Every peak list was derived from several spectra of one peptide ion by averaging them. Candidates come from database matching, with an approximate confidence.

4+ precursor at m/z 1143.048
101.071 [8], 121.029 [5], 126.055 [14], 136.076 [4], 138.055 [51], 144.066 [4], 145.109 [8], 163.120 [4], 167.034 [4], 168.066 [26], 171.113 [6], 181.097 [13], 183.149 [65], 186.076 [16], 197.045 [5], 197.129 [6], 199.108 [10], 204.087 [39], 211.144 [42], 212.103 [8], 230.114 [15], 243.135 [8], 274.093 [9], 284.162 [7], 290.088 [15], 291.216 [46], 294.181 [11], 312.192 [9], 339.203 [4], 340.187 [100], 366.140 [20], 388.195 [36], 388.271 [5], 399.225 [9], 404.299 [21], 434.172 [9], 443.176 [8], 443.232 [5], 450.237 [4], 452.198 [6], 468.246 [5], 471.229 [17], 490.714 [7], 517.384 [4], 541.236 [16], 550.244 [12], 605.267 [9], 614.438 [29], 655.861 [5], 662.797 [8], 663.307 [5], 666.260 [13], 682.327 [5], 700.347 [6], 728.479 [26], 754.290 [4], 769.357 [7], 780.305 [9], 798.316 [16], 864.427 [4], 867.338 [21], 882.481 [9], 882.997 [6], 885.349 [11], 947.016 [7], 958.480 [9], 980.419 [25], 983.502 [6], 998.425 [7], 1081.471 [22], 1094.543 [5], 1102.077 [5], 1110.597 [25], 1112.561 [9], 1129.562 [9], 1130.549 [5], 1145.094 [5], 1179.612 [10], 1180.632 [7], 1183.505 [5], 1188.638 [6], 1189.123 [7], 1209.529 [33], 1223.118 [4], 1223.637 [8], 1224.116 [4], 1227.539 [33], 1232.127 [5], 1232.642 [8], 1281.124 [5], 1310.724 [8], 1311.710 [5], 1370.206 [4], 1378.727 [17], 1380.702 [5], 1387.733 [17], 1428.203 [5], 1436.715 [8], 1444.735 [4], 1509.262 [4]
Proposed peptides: {"[iTRAQ4plex]-SSS[Phospho]PTNSLTQPIEMPTLSSS[Phospho]PTEERPTVGPGQQDNPLLK[iTRAQ4plex]": 0.50, "[iTRAQ4plex]-SS[Phospho]SPTNSLTQPIEMPTLSSS[Phospho]PTEERPTVGPGQQDNPLLK[iTRAQ4plex]": 0.15, "[iTRAQ4plex]-SSS[Phospho]PTNSLTQPIEMPTLSS[Phospho]SPTEERPTVGPGQQDNPLLK[iTRAQ4plex]": 0.05}
Localization is not certain.
Peak assignments (first sequence): PIE internal = 340.19, y(1) = 291.22, b(3)-H3PO4 = 388.20, b(10)-H2O = 1209.53, b(10) = 1227.54, y(4) = 614.44, y(5) = 728.48, y(19)^2+ = 1110.60, b(8)-H2O = 980.42, b(9)-H2O = 1081.47, b(7)-H2O = 867.34, y(2) = 404.30, y(25)-H3PO4^2+ = 1387.73, PIEM internal = 471.23, b(6) = 798.32, b(5)-H2O = 666.26, b(7) = 885.35, PTL-H2O internal = 294.18, PTL internal = 312.19, b(10)-H3PO4 = 1129.56, b(6)-H2O = 780.31, PTLS internal = 399.23, y(25)^2+ = 1436.72, y(11) = 1310.72, whole tag = 145.11, GPG internal = 212.10, y(22)-H3PO4^2+ isotope = 1232.64, Imm-Q = 101.07, b(8) = 998.43, y(16)^2+ = 947.02, y(22)^2+ = 1281.12, y(19)-NH3^2+ = 1102.08, y(11) isotope = 1311.71, y(11)^2+ = 655.86, MPTL internal = 443.23, QPIE internal = 468.25, y(20)-H3PO4^2+ = 1145.09, b(10)-H3PO4 isotope = 1130.55, y(22)-H3PO4^2+ = 1232.13, y(25)-NH3^2+ = 1428.20, y(3) = 517.38, QPI internal = 339.20

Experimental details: Species sampled: Mus musculus. Dissociation method: HCD.